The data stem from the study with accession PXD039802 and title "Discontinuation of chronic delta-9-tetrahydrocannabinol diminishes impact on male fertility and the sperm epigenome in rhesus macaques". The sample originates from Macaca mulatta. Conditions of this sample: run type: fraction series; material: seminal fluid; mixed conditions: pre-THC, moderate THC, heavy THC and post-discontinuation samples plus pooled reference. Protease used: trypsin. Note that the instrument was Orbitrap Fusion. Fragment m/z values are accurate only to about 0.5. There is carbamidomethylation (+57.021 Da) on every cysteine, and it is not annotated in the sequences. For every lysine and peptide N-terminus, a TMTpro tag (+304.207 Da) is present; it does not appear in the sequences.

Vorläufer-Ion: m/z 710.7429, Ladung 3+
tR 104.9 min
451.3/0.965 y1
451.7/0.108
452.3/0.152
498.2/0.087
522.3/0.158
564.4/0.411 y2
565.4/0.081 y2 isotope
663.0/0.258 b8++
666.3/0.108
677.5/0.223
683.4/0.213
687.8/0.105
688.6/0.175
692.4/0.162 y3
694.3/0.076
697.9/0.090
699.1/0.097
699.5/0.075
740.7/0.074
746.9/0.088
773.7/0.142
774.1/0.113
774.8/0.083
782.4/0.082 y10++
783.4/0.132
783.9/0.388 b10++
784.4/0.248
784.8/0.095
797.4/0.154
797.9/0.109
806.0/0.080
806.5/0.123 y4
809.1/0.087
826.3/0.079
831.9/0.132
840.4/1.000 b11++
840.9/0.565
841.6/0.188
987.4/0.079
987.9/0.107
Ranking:
#1 VYWELTDLNQIK | probable, 90%
Mods: only the fixed ones
Error: +2.4 ppm
Bonds covered: 5 of 11
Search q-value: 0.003
Neutral mass: 2129.207 Da